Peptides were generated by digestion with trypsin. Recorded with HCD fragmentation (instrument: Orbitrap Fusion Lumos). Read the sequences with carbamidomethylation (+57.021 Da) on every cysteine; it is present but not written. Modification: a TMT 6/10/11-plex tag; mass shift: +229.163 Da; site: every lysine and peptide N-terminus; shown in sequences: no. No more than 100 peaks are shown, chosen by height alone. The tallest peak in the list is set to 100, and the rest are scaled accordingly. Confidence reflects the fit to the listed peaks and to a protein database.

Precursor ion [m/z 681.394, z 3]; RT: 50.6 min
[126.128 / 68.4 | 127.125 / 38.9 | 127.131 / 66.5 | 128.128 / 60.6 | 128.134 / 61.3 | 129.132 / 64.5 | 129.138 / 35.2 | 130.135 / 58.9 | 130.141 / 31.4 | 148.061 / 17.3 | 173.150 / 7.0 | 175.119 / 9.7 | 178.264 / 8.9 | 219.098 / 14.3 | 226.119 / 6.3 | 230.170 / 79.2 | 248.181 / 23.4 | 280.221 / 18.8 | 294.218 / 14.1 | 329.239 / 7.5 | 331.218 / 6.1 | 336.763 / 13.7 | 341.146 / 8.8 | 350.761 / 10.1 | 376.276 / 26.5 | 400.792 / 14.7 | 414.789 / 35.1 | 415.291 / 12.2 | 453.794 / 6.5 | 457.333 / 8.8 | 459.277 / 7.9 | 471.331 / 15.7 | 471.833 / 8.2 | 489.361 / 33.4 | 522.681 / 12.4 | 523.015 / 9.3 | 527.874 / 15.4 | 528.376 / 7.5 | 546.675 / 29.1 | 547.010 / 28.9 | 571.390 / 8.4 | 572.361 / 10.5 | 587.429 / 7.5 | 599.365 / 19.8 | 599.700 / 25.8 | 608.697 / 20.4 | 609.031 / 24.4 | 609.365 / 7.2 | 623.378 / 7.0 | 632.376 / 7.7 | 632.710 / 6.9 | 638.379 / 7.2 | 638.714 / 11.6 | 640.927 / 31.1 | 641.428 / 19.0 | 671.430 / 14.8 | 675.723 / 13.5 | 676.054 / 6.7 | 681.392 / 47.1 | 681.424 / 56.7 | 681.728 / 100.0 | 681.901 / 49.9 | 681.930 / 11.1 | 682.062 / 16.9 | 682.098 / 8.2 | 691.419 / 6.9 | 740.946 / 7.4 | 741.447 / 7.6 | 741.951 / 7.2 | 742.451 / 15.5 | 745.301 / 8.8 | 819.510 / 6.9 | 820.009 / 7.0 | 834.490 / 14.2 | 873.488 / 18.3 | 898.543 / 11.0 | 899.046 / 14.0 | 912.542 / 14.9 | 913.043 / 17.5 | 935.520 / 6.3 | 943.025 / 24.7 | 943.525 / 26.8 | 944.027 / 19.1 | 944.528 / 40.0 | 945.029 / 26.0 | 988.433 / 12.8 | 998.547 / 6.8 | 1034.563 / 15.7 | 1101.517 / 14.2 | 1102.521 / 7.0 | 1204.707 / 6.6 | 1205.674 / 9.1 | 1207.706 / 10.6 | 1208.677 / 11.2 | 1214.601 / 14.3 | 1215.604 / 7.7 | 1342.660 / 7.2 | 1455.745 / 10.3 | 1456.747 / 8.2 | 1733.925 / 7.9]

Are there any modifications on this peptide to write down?
Modifications to report: none.

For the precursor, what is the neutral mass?
Multiplying (m/z − 1.00728) by 3 gives a neutral mass of 2041.160 Da.

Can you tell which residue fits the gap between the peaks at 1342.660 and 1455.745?
The two peaks differ by 113.085; this matches leucine or isoleucine (L/I), residue mass 113.084.

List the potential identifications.
KLQLLSRPQDGEAE - 0.99

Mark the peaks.
148.061 (y1+), 219.098 (y2+), 745.301 (y7+), 988.433 (y9+), 1101.517 (y10+), 1214.601 (y11+), 1342.660 (y12+), 1455.745 (y13+), 587.429 (b1+), 294.218 (b1++), 350.761 (b2++), 414.789 (b3++), 471.331 (b4++), 527.874 (b5++), 571.390 (b6++), 819.510 (b10++), 912.542 (b12++), 640.927 (b7-NH3++), 675.723 (p-NH3+++), 681.392 (p+++), 341.146 (int(PQD)), 230.170 (tag ion), 126.128 (reporter ion), 127.125 (reporter ion), 127.131 (reporter ion), 128.128 (reporter ion), 128.134 (reporter ion), 129.132 (reporter ion), 129.138 (reporter ion), 130.135 (reporter ion), 130.141 (reporter ion), 415.291 (b3++ M+1), 471.833 (b4++ M+1), 528.376 (b5++ M+1), 641.428 (b7-NH3++ M+1), 676.054 (p-NH3+++ M+1), 681.728 (p+++ M+1), 682.062 (p+++ M+2), 820.009 (b10++ M+1), 913.043 (b12++ M+1), 1102.521 (y10+ M+1), 1215.604 (y11+ M+1), 1456.747 (y13+ M+1)

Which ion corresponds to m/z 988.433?
m/z: 988.433 | Ion: y9+ | Description: the last 9 residues (SRPQDGEAE), charge 1+

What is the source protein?
Nurim (Nrm, G3HQQ1), residues 249 to 262.